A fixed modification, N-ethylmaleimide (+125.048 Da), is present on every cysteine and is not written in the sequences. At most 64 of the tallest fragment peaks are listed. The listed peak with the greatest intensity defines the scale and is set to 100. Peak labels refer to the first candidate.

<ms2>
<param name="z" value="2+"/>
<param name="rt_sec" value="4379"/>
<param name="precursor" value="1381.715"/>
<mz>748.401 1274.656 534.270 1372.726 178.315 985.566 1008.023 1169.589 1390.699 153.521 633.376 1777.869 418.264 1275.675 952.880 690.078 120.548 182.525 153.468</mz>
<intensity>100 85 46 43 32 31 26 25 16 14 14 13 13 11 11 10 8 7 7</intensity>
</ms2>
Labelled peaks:
418.26	y4+
985.57	y9+
1372.73	y13+
1008.02	y19++
1169.59	y22++ +HAD
1274.66	y24++ +PI
633.38	b6+
748.40	b7+ +D
1275.68	b12+
1390.70	b13+ +D
1777.87	b17+
534.27	internal PIHAD
Assignment: TLPIHADPPAYVDQSTAPEVLETGIK
Confidence: 0.90
Elemental formula: C124H196N30O41 | Theoretical neutral mass: 2761.4174 Da | Explained intensity: 82% | Backbone bonds with an ion: 8 of 25 | Order taken from the database: T1-L2, P3-I4, H5-A6, P8-V12, Q14-A17, P18-E22, T23-K26

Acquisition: Species in the dataset: Yarrowia lipolytica and Rhodotorula toruloides. Sample conditions: strain: IFO0880; material: cells; method: label-free data-dependent acquisition, Orbitrap Fusion Lumos. Protease for the digest: trypsin. Precursor fragmentation: HCD.